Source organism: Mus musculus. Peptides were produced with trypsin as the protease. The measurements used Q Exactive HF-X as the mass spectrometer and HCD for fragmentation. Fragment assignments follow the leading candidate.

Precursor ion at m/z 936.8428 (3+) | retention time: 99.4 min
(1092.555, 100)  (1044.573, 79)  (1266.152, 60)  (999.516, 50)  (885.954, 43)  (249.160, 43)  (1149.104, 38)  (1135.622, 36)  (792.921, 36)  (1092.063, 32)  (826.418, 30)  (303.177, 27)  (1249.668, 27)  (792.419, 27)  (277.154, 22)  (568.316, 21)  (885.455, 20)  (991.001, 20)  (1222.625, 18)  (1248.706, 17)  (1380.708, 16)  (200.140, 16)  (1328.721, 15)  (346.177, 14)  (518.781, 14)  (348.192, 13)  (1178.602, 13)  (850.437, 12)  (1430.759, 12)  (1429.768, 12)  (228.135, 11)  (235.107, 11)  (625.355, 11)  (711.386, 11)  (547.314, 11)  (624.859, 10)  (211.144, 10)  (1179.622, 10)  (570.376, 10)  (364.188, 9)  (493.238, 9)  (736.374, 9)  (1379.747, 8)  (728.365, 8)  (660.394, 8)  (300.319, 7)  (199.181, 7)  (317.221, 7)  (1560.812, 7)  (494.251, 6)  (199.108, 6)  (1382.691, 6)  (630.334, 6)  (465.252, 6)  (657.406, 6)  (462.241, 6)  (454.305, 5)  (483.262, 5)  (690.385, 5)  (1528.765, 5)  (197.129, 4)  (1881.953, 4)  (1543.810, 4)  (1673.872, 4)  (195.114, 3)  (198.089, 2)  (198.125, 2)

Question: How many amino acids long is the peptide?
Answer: Length: 25 residues.

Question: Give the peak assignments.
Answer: 1044.573 is y9, 1135.622 is b10, 826.418 is b7, 568.316 is b10^2+, 1248.706 is b11, 1328.721 is y12, 346.177 is internal IMT, 518.781 is b9^2+, 1430.759 is y13 13C, 1429.768 is y13, 711.386 is b6, 547.314 is y5, 624.859 is b11^2+, 1379.747 is b12, 728.365 is internal PTWLTE, 660.394 is y6, 317.221 is y3, 1560.812 is y14, 462.241 is b8^2+, 690.385 is b12^2+

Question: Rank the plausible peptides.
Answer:
- ANRQLQDPLVIMTGNIPTWLTELGK	99%

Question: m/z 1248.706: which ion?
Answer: You are looking at b11 at m/z 1248.706, which corresponds to the first 11 residues (ANRQLQDPLVI), charge 1+.

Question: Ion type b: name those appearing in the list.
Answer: b6, b7, b8, b9, b10, b11 and b12.